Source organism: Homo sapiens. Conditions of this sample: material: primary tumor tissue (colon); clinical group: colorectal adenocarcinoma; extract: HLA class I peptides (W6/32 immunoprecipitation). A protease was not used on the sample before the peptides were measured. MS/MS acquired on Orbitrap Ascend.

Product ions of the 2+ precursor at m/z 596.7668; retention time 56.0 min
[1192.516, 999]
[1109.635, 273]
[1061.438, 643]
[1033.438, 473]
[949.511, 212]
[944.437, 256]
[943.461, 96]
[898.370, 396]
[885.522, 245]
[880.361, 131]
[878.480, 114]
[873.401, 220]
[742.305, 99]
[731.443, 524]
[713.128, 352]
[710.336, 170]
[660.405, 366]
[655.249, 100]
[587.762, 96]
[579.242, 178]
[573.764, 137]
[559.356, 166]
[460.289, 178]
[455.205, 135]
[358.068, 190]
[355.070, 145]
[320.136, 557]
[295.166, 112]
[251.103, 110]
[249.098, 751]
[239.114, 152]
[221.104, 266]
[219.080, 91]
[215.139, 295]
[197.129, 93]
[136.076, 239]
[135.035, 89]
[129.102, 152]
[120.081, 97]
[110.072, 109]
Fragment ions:
y2 +YI 295.17
y6 710.34
y7 +Y 873.40
y8 +A 944.44
b2 +(pyro)-QH 249.10
b3 +A 320.14
b6 +YDG 655.25
b8 +KD 898.37
b9 +Y 1061.44
b8-H2O 880.36
a2 221.10
a9 1033.44
precursor-H2O²⁺ 587.76
immonium H 110.07
immonium Y 136.08
What it could be:
1. (pyro)-QHAYDGKDYI [almost certain, 99%]
Modified residues: cyclisation to pyroglutamate on the N-terminus; Molecular formula: C54H73N13O18; Calculated mass: 1191.5197 Da; Precursor mass error: -0.5 ppm; Intensity explained: 45%; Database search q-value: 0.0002; Neutral mass: 1191.519 Da; Stretches of unproven order: Q1-H2, D5-G6, K7-D8